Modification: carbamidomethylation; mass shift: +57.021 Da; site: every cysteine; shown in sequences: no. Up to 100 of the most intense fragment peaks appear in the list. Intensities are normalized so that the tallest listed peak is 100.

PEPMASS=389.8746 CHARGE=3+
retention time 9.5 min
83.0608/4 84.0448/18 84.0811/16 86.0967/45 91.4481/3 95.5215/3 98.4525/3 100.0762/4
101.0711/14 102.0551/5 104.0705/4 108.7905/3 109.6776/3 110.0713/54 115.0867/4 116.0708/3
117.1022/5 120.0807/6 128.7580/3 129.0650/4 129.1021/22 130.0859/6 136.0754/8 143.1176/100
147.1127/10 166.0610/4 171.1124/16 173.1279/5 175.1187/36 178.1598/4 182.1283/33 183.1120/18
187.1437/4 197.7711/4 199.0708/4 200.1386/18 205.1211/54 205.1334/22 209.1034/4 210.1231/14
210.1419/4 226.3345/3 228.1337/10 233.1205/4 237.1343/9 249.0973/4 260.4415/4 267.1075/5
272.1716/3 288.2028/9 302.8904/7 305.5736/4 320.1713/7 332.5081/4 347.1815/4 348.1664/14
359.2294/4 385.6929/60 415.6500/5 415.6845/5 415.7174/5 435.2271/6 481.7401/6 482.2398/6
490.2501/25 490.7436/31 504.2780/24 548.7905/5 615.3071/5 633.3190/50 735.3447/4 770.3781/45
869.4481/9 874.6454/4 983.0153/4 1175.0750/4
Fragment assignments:
Q-NH3 immonium	84.0448
L/I immonium	86.0967
Q immonium	101.0711
H immonium	110.0713
a2	143.1176
b2	171.1124
y1	175.1187
internal VQ-CO	200.1386
internal VQ	228.1337
internal VH	237.1343
internal HQ[Deamidated]	267.1075
y2	288.2028
y6++	385.6929
y7++	435.2271
y8-H2O++	490.2501
y8-NH3++	490.7436
y4	504.2780
y9++	548.7905
y5-H2O	615.3071
y5	633.3190
y6	770.3781
y7	869.4481
Best match: AVQVHQ[Deamidated]DTLR
Confidence: near certain, 99%
Also possible: none close
Elemental formula: C49H82N16O17 | Matched intensity: 60% | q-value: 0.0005 | Neutral mass: 1166.602 Da | Order not shown by the fragments: D7-T8

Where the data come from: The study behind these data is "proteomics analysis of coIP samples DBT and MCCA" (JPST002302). Taxon: Mus musculus. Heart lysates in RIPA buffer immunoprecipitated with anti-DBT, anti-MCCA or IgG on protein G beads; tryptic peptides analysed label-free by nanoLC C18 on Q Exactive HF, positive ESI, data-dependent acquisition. Recorded for this sample: genotype: wild type; treatment: IgG control pull-down. The peptides come from proteins digested with trypsin. Ion dissociation was performed by HCD.